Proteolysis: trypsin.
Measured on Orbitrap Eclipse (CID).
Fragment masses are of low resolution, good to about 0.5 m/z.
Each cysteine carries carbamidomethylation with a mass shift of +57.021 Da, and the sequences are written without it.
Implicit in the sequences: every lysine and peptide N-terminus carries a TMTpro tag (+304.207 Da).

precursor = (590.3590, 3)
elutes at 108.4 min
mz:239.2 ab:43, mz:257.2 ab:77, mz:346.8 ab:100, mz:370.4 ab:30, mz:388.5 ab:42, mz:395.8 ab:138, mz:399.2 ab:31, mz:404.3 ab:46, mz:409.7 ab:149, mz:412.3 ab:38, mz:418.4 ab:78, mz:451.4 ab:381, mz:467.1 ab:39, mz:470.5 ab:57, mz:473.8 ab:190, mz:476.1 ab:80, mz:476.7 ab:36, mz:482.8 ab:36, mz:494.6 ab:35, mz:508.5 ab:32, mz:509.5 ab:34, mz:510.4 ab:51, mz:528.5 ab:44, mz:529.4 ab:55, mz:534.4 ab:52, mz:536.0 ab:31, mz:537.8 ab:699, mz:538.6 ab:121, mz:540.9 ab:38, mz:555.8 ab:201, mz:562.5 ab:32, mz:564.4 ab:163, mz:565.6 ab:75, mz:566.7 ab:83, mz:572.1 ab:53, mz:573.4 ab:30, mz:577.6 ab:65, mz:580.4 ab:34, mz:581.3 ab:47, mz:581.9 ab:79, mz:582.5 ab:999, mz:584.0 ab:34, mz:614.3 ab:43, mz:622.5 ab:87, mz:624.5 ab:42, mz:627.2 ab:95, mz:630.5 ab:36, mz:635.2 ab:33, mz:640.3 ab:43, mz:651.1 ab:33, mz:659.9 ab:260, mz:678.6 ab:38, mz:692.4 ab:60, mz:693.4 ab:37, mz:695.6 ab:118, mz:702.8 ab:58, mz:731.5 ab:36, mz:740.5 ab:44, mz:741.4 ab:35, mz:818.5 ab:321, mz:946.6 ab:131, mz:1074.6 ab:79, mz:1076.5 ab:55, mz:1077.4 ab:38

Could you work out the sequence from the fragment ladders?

Precursor at m/z 590.3590 and 3+, hence neutral mass 1768.055 Da.

y ladder, starting at 19.018 for water plus a proton, read from the C-terminus:
y1 451.4: +432.4 = K(+304.21)
y2 582.5: +131.1 = M
y3 695.6: +113.1 = L/I
Remainder from the last y ion to MH+: 1073.5 = a gap of unknown composition

b ladder (N-terminus first), start = proton (1.007):
b1 418.4: +417.4 = L/I with the terminal +304.21
b3 622.5: +204.1 = perhaps F + G, or G + M(+15.99) (order unknown)
b5 818.5: +196.0 = perhaps P + V (order unknown)
b6 946.6: +128.1 = Q
b7 1074.6: +128.0 = Q
Remainder from the last b ion to MH+ minus water: 676.5 = a gap of unknown composition

Together the steps give L<gap 204.1><gap 196.0>QQLMK, with each open stretch written as its mass. I and L are not distinguished.

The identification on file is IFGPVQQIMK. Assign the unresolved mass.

204.1 = FG (calculated 204.090)
196.0 = PV (calculated 196.121)
Peptide mass: 1768.057 Da (calculated).

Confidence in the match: 0.99
Peak labels: y2 (582.5), b7++ (537.8), y1 (451.4), b5 (818.5), b9++ (659.9), b6++ (473.8), y2-H2O (564.4), b5++ (409.7), b6 (946.6), y3 (695.6), b3 (622.5), y5++ (476.1), b7 (1074.6), b1 (418.4)